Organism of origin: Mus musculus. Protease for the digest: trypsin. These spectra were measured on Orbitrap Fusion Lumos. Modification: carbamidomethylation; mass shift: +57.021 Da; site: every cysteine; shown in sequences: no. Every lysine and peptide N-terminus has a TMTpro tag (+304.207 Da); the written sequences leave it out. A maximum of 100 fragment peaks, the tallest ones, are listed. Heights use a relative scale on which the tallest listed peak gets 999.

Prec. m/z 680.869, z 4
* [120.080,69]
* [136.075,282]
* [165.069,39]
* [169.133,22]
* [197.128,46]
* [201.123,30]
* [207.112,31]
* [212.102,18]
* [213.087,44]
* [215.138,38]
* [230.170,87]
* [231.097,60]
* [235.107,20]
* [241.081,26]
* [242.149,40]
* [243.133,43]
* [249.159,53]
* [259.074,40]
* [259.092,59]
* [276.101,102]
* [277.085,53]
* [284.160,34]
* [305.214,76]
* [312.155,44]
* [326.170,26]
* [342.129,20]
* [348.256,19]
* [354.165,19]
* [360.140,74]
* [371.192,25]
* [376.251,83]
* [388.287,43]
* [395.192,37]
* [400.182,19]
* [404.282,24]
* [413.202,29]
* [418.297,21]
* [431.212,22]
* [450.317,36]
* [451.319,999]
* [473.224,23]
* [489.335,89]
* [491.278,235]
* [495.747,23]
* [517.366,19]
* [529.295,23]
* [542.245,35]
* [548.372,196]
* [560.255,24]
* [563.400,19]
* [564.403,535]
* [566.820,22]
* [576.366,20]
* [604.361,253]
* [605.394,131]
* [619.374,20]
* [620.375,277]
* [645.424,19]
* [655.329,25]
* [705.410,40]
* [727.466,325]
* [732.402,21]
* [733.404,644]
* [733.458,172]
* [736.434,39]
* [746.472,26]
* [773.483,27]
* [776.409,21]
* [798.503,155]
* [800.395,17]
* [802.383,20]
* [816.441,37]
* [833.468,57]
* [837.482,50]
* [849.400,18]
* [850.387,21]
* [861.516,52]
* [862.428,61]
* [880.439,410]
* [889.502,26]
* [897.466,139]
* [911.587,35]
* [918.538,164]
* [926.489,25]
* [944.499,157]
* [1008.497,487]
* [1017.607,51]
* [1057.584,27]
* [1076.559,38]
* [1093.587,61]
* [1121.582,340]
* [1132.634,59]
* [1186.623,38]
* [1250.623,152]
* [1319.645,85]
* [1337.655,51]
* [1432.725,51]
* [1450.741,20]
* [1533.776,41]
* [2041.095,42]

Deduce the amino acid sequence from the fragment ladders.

The precursor ion at m/z 680.869 carries charge 4+, so its neutral mass is 2719.447 Da.

y fragments, read from the C-terminus, starting with one water and one proton (19.018):
y1 451.319: +432.301 = K(+304.21)
y2 564.403: +113.084 = L/I
y3 727.466: +163.063 = Y
y4 798.503: +71.037 = A
y5 911.587: +113.084 = L/I
From the last y ion to the intact peptide (MH+): 1808.87 = a stretch of undetermined residues

b-ion ladder, read starting at the N-terminus, from a single proton (1.007):
b1 376.251: +375.244 = A with the terminal +304.21
b2 491.278: +115.027 = D
b3 604.361: +113.083 = L/I
b4 733.404: +129.043 = E
b5 880.439: +147.035 = M(+15.99)
b6 1008.497: +128.058 = Q
b7 1121.582: +113.085 = L/I
b8 1250.623: +129.041 = E
b9 1337.655: +87.032 = S
b10 1450.741: +113.086 = L/I

From b 1450.741, y 911.587 and the neutral mass: 359.13 = a stretch of undetermined residues

These steps get as far as ADLEM[Oxidation]QLESL[gap 359.13]LAYLK, leaving the gaps open. L stands for leucine or isoleucine, which have the same mass.

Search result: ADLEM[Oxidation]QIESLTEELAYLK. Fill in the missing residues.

The gap of 359.13 is TEE, calculated 359.133.
The whole peptide comes to 2719.449 Da, against 2719.447 measured.

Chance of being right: 0.99
Ions assigned: 136.075 [imm. Y]; 197.128 [int. LT-H2O]; 201.123 [int. SL]; 207.112 [int. AY-CO]; 213.087 [int. TE-H2O]; 215.138 [int. LT]; 231.097 [int. TE]; 235.107 [int. AY]; 241.081 [int. EE-H2O]; 242.149 [int. QI]; 243.133 [int. LE]; 259.074 [int. EM[Oxidation]-H2O]; 259.092 [int. EE]; 276.101 [int. M[Oxidation]Q]; 277.085 [int. EM[Oxidation]]; 305.214 [whole tag]; 342.129 [int. TEE-H2O]; 348.256 [a1]; 360.140 [int. TEE]; 371.192 [int. QIE]; 376.251 [b1]; 431.212 [int. ESLT]; 451.319 [y1]; 473.224 [int. LTEE]; 491.278 [b2]; 564.403 [y2]; 576.366 [a3]; 604.361 [b3]; 705.410 [a4]; 727.466 [y3]; 733.404 [b4]; 798.503 [y4]; 816.441 [b5-CH4SO]; 862.428 [b5-H2O]; 880.439 [b5]; 911.587 [y5]; 944.499 [b6-CH4SO]; 1008.497 [b6]; 1057.584 [b7-CH4SO]; 1093.587 [a7]; 1121.582 [b7]; 1186.623 [b8-CH4SO]; 1250.623 [b8]; 1319.645 [b9-H2O]; 1337.655 [b9]; 1432.725 [b10-H2O]; 1450.741 [b10]; 1533.776 [b11-H2O]